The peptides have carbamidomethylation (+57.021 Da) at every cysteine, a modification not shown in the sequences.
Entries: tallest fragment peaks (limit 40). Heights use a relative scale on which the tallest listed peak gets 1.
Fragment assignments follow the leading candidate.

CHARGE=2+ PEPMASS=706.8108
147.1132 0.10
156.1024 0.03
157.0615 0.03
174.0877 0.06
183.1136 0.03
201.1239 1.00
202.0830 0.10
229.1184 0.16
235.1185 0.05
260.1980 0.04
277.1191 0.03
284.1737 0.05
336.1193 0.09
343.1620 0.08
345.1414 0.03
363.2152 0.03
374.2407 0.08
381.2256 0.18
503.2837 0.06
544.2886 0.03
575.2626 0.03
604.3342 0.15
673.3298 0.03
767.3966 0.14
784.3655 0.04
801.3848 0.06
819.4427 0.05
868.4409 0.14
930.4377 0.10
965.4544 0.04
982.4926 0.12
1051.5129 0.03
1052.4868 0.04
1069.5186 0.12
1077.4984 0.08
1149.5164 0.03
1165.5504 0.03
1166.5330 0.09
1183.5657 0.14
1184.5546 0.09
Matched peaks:
y1 147.1132
y2 284.1737
y3 381.2256
y4 544.2886
y5 673.3298
y6 801.3848
y7 930.4377
y8 1077.4984
b3 336.1193
y3-H2O 363.2152
y6-NH3 784.3655
Interpretation: DGYFEQEYPHK - 0.99
Molecular formula: C65H85N15O21 | Error: +1.8 ppm | Bond coverage: 8 of 10 | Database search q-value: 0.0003 | Observed mass: 1411.607 Da

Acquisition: Recorded for this sample: organism: Plasmodium falciparum; strain: NF54; extract: streptavidin pull-down of biotinylated proteins; method: nanoLC-MS/MS Orbitrap Exploris 480 DDA positive mode. Proteins were subjected to digestion with trypsin. Fragmentation was carried out by HCD.